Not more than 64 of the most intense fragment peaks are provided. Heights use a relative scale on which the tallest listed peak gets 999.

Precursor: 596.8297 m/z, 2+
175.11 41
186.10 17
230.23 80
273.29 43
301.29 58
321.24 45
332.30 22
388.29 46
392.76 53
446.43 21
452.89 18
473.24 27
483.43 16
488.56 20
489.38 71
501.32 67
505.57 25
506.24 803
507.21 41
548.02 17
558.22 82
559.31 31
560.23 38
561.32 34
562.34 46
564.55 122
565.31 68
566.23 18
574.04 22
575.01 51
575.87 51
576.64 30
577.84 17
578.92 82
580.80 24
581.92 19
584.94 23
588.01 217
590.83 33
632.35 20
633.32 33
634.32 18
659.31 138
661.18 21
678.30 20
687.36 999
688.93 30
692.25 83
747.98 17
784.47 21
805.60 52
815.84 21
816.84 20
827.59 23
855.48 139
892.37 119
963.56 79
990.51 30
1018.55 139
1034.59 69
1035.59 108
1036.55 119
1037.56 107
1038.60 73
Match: [+229.1629]-ASLGEPAYR
Certainty: 99%
Other possibilities: none close
Modifications: a TMT 6/10/11-plex tag on the N-terminus
Elemental formula: C50[13C]4H86N13[15N]O16
Calculated monoisotopic mass: 1191.6451 Da
Error: -0.2 ppm
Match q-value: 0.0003
Source protein: Dilute domain-containing protein (PAPYR_2442, A0ABQ8UQE2)
Location: 868-876
Species: Paratrimastix pyriformis
Neutral mass: 1191.645 Da
Order taken from the database: none
Fragment matches:
- y1, 175.11
- y4, 506.24
- y6, 692.25
- y8, 892.37
- b1, 301.29
- b2, 388.29
- b3, 501.32
- b4, 558.22
- b5, 687.36
- b6, 784.47
- b7, 855.48
- b8, 1018.55
- y2-NH3, 321.24
- a1, 273.29
- a3, 473.24
- a5, 659.31
- a8, 990.51
- precursor-H2O++, 588.01
- y4 isotope, 507.21
- b4 isotope, 559.31

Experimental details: The sample material stems from Paratrimastix pyriformis. Recorded for this sample: material: cells; tmt channels: differential centrifugation subcellular fractions (LOPIT). Digest: trypsin. Precursors were fragmented using CID; instrument: Orbitrap Fusion. Fragments were measured at unit resolution, so match them within 0.5 m/z.